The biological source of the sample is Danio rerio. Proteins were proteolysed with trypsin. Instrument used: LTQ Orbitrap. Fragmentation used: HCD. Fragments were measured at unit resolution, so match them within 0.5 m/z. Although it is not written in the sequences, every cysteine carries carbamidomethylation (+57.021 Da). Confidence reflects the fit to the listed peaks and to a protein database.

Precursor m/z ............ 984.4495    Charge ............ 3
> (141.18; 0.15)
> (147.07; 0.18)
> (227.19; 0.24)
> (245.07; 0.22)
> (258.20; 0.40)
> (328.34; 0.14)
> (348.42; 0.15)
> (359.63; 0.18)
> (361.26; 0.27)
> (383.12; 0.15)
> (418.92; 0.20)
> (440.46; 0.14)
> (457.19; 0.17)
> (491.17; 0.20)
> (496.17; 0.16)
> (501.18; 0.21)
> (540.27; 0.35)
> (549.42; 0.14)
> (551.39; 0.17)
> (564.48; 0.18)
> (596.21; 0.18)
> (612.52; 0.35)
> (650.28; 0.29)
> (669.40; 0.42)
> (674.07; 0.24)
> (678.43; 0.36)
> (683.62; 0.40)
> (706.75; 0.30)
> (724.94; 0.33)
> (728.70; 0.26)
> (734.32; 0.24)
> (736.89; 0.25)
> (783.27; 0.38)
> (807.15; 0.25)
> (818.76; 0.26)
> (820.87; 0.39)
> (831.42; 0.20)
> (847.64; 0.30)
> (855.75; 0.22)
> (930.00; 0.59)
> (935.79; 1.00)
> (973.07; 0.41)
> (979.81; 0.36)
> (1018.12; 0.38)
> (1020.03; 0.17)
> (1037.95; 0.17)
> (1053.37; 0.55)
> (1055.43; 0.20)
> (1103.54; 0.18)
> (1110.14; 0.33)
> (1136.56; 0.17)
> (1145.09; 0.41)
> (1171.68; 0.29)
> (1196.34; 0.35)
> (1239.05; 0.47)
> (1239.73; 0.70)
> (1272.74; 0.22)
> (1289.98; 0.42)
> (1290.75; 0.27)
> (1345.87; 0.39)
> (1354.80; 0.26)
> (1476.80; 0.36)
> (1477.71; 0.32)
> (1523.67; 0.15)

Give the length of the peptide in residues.
Number of residues: 25.

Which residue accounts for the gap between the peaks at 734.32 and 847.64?
The peaks are 113.32 apart, matching leucine or isoleucine (L/I) with residue mass 113.08.

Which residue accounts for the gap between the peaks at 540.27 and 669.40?
The spacing of 129.13 matches glutamate (E), whose residue mass is 129.04.

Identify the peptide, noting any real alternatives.
FPETSTAIAYEQHGFFEQAQETYEK
Est. probability: 99%
Next best: n/a

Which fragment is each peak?
147.07 is y1; 227.19 is b2-H2O; 245.07 is b2; 457.19 is b4-H2O; 540.27 is y4; 669.40 is y5; 734.32 is b7; 831.42 is b15-H2O^2; 847.64 is b8; 935.79 is y24^3 or y15^2; 1053.37 is y17^2; 1145.09 is y19^2; 1239.05 is y21^2; 1272.74 is y10; 1289.98 is y22^2; 1476.80 is y12; 1477.71 is y12 13C

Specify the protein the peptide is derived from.
Transformation/transcription domain-associated protein (trrap, A0A0R4ITC5), residues 2750 to 2774.

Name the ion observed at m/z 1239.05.
The signal at m/z 1239.05 corresponds to y21^2, namely the last 21 residues (STAIAYEQHGFFEQAQETYEK), charge 2+.

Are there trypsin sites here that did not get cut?
No site was missed.

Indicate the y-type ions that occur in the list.
y1, y4, y5, y10, y12, y17, y19, y21 and y22.